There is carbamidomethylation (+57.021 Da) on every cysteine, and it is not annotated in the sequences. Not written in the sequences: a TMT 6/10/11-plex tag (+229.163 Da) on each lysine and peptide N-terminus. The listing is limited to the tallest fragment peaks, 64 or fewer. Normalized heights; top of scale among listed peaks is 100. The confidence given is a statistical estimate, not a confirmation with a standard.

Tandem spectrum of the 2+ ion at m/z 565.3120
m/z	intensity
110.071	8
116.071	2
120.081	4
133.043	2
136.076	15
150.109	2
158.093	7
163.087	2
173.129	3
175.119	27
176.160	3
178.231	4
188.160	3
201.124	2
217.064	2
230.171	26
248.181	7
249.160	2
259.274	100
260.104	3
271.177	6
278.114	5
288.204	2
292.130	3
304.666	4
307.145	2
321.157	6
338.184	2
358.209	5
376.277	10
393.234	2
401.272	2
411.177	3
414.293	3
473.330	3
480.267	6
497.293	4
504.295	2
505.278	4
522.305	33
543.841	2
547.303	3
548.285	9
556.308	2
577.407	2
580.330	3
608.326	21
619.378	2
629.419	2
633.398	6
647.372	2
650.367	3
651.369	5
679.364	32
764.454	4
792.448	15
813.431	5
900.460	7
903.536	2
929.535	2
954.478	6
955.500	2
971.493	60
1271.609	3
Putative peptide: SYQALYR 99%
Chemical formula: C49[13C]4H81N12[15N]O14
Calculated monoisotopic mass: 1128.6130 Da
Backbone bonds with an ion: 6 of 6
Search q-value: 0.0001
From protein: DNA polymerase III subunit tau (dnaX, P09122)
Residues: 2-8
Organism: Bacillus subtilis
Measured neutral mass: 1128.609 Da
Matched peaks:
mz,ion
136.076,imm(Y)
158.093,y1-NH3
175.119,y1
230.171,tag ion
321.157,y2-NH3
338.184,y2
480.267,b2
504.295,y4-H2O
505.278,y4-NH3
522.305,y4
556.308,parent-H2O^2
580.330,a3
608.326,b3
650.367,y5
651.369,a4
679.364,b4
764.454,a5
792.448,b5
813.431,y6

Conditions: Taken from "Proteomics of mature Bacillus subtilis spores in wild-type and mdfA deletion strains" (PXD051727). Organism of origin: Bacillus subtilis PY79. Experimental condition: strain: PY79; material: mature spores; extract: high pH reversed-phase peptide fraction; fraction: 3. Peptides were generated by digestion with trypsin. The mass spectrometer used for acquisition was Orbitrap Fusion.